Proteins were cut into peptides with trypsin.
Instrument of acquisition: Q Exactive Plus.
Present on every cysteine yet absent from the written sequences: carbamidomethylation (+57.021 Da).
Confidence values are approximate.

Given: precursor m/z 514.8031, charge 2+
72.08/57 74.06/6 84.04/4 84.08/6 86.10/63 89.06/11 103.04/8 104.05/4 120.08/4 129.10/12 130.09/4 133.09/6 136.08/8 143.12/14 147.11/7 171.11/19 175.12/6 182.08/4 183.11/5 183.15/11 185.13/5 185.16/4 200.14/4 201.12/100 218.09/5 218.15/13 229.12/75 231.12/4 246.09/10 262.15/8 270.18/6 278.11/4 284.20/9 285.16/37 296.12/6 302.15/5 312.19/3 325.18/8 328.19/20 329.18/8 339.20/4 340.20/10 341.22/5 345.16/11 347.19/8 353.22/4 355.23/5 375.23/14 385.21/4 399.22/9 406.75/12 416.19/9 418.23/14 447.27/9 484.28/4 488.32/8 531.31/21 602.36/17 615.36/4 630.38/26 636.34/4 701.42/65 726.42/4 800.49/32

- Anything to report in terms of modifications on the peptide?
  No, none.

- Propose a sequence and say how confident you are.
  #1 DLVAVLAEAK, probability 99%

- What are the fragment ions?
  147.11 [y1] | 218.15 [y2] | 347.19 [y3] | 418.23 [y4] | 531.31 [y5] | 630.38 [y6] | 701.42 [y7] | 800.49 [y8] | 229.12 [b2] | 328.19 [b3] | 399.22 [b4] | 129.10 [y1-H2O] | 130.09 [y1-NH3] | 200.14 [y2-H2O] | 329.18 [y3-H2O] | 201.12 [a2] | 143.12 [internal-VA-CO] | 171.11 [internal-VA] | 185.13 [internal-LA] | 270.18 [internal-VAV] | 284.20 [internal-LVA] | 355.23 [internal-AVLA] | 385.21 [internal-LAEA] | 72.08 [V immonium] | 84.04 [E-H2O immonium] | 84.08 [K-NH3 immonium] | 86.10 [L/I immonium]